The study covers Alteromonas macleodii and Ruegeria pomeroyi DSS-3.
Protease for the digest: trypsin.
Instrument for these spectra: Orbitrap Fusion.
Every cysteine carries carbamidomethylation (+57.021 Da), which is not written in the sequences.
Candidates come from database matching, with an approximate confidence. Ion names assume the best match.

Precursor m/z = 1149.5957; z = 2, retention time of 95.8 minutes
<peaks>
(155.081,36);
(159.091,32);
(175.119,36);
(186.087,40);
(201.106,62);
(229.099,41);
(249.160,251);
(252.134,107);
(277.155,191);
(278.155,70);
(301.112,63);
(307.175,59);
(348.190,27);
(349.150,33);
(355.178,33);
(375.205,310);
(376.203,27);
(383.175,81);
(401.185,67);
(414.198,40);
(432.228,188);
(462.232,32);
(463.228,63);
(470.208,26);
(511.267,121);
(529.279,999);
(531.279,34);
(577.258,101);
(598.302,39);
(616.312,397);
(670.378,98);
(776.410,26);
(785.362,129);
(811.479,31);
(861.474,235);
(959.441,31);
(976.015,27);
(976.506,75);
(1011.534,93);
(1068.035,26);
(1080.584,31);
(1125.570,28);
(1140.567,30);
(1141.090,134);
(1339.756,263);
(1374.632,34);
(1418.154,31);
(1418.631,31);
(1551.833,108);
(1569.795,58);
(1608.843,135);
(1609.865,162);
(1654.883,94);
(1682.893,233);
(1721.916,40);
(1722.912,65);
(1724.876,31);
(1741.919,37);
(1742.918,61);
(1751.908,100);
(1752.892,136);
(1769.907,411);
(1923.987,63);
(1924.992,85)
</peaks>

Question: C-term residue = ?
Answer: K, lysine.

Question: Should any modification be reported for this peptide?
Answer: Nope.

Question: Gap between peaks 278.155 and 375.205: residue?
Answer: Peak-to-peak difference 97.050; matches proline (P), residue mass 97.053.

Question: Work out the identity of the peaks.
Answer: 278.155 y2 +MK; 375.205 y3 +P; 432.228 y4 +G; 529.279 y5 +P; 616.312 y6 +S; 1339.756 y13; 670.378 y13²⁺; 1551.833 y15 +PD; 776.410 y15²⁺; 1608.843 y16 +G; 1721.916 y17 +L; 861.474 y17²⁺; 976.015 y19²⁺ +ND; 1011.534 y20²⁺ +A; 277.155 b2 +YL; 348.190 b3 +A; 462.232 b4 +N; 577.258 b5 +D; 959.441 b9; 1569.795 b15; 1682.893 b16 +I; 1769.907 b17 +S; 1923.987 b19 +PG; 598.302 y6-H2O; 1751.908 b17-H2O; 1752.892 b17-NH3; 1068.035 b21-NH3²⁺; 249.160 a2; 1654.883 a16; 1741.919 a17; 1141.090 prec-NH3²⁺; 155.081 internal-GP; 186.087 internal-AN; 201.106 internal-PM-CO; 229.099 internal-PM; 252.134 internal-PGP; 301.112 internal-AND; 383.175 internal-PGPM; 414.198 internal-LAND; 1722.912 y17 isotope; 1742.918 a17 isotope; 1924.992 b19 isotope

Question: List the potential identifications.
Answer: YLANDLGPDGIRVNAISPGPMK, 99%

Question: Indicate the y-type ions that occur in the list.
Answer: y2, y3, y4, y5, y6, y13, y15, y16, y17, y19 and y20.

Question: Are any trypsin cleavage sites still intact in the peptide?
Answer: missed=1; after R12.

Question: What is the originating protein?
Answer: Enoyl-[acyl-carrier-protein] reductase [NADH] (fabI-3, Q5LKE2, Ruegeria pomeroyi), residues 173 to 194.